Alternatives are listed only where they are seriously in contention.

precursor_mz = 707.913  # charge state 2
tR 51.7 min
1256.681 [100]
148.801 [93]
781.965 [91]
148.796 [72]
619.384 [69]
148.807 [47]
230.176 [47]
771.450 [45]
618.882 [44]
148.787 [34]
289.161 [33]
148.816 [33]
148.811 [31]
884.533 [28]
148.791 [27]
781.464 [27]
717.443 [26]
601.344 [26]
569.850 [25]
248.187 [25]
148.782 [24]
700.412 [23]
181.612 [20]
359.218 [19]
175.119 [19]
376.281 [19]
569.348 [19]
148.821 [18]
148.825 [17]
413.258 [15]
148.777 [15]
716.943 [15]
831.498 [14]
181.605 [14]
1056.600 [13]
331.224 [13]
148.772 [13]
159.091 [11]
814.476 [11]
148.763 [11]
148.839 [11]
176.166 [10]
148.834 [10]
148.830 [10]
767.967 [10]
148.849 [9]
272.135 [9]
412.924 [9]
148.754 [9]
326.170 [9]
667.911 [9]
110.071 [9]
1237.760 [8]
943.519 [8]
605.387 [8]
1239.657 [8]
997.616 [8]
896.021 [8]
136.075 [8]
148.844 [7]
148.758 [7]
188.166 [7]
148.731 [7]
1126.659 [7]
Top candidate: [TMT6plex]-ELEVALLENR (confidence 99%)
PTMs: a TMT 6/10/11-plex tag on the N-terminus
Chemical formula: C59[13C]4H108N15[15N]O20
Calculated mass: 1413.8030 Da
Backbone bonds with an ion: 9 of 9
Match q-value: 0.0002
Residues whose order the peaks leave open: none
Peaks accounted for:
m/z 175.119: y1
m/z 272.135: y2-17
m/z 289.161: y2
m/z 331.224: a1
m/z 359.218: b1
m/z 601.344: b3
m/z 700.412: b4
m/z 771.450: b5
m/z 814.476: y7
m/z 884.533: b6
m/z 943.519: y8
m/z 997.616: b7
m/z 1056.600: y9
m/z 1126.659: b8

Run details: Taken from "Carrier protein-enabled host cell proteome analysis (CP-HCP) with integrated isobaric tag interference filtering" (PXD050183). Sample origin: Escherichia coli. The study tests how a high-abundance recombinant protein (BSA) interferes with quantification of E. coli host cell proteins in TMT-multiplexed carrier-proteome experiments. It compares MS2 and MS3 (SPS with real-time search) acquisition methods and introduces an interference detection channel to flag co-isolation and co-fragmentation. Sample details: strain: DH5-alpha; material: cell lysate digest; medium: LB broth. The proteins underwent trypsin digestion. The peptide ions were fragmented by HCD; the mass spectrometer was Orbitrap Fusion.